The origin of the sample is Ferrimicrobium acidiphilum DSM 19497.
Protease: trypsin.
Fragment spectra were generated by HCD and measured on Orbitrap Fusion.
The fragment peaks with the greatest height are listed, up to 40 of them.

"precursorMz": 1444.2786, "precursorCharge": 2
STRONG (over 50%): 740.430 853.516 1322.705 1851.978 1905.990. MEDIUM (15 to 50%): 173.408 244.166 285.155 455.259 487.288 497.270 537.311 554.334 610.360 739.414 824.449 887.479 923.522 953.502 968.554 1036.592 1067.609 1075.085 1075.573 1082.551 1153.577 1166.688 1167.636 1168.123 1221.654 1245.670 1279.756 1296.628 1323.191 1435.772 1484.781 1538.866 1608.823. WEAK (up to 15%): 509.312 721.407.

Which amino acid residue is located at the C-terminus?
K, that is, lysine.

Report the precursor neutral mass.
Mass (neutral) 2886.543 Da, computed as (m/z − 1.00728) × 2.

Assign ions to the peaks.
244.166,y2
487.288,y4
740.430,y7
853.516,y8
968.554,y9
1067.609,y10
1166.688,y11
1279.756,y12
1538.866,y15
1851.978,y18
1075.085,y21++
1167.636,y23++
1245.670,y25++
285.155,b3
455.259,b5
554.334,b6
739.414,b8
1036.592,b11
1221.654,b13
1608.823,b17
1322.705,b27++
537.311,b6-NH3
721.407,b8-H2O
1075.573,b12-H2O
1435.772,precursor-NH3++
497.270,internal PGVKD

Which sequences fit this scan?
- VNALGVGQPSIGQQGSDIVVDLPGVKDPK (prob. 99%)

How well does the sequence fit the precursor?
Error in ppm: -0.8 (calculated m/z 1444.2798).

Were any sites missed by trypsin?
The missed-cleavage count is 1, with no cut after K26.

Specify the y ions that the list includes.
y2, y4, y7, y8, y9, y10, y11, y12, y15, y18, y21, y23 and y25.

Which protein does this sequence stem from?
Protein translocase subunit SecD (secD, A0A0D8FXC6), residues 67 to 95.